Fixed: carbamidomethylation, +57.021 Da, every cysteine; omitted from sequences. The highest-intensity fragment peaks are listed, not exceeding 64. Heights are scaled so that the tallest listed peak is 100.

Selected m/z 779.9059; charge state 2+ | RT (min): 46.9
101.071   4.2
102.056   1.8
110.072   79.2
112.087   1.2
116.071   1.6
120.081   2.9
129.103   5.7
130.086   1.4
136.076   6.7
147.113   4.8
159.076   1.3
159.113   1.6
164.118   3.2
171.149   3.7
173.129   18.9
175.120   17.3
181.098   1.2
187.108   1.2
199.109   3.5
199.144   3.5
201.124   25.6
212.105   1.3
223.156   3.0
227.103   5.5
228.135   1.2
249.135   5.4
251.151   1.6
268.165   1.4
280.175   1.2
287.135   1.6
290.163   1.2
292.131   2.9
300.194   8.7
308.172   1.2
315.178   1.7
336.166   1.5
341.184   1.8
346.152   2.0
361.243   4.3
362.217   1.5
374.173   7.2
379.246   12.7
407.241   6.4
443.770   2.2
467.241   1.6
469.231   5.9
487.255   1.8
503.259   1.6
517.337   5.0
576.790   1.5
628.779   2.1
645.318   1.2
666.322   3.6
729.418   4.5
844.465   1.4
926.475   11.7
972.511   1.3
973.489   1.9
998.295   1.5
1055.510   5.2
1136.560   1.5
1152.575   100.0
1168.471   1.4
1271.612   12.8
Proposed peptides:
1. VGIHPEFLYQAER	confident, 99%
Modifications: none
Formula: C72H107N19O20
Monoisotopic mass: 1557.7940 Da
Mass error: +2.1 ppm
Share of listed intensity explained: 70%
Bonds covered: 7 of 12
Protein match: Lysine--tRNA ligase (lysS, A0AA87TFK7)
Position in protein: 129-141
Explained peaks: y1 (175.120); y4 (503.259); y5 (666.322); y7 (926.475); y8 (1055.510); y9 (1152.575); y9++ (576.790); y10++ (645.318); b4 (407.241); y2-NH3 (287.135); y10-H2O (1271.612); a2 (129.103); a4 (379.246); internal PE-CO (199.109); internal IH-CO (223.156); internal PE (227.103); internal IH (251.151); internal YQ (292.131); internal GIH (308.172); internal PEF (374.173); internal PEFL (487.255); immonium Q (101.071); immonium E (102.056); immonium H (110.072); immonium R-NH3 (112.087); immonium F (120.081); immonium Y (136.076)

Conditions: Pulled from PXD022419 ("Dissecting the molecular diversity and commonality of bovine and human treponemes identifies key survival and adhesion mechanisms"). The sample: material: cell pellet. Digestion enzyme: trypsin. The peptides were measured on Q Exactive.